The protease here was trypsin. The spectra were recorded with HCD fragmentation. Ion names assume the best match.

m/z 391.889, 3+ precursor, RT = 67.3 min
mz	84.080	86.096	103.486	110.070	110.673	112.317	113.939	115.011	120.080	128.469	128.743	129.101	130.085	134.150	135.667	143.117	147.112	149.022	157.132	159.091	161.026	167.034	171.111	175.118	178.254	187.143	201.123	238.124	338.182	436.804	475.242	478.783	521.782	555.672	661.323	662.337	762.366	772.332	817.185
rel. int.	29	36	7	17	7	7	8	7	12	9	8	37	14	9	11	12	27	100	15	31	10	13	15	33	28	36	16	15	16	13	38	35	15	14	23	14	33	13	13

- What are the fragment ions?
  175.118: y1+ +R, 338.182: y2+ +Y, 475.242: y3+ +H, 238.124: y3++, 661.323: y4+ +W, 762.366: y5+ +T, 84.080: Imm-K-NH3, 86.096: Imm-L/I, 110.070: Imm-H, 159.091: Imm-W

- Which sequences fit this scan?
  1) KVALTWHYR [0.99]

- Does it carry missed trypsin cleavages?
  1; cleavage was missed after K1.

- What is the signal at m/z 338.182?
  What appears at m/z 338.182 is y2+, namely the last 2 residues (YR), charge 1+.

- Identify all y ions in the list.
  y1, y2, y3, y4 and y5.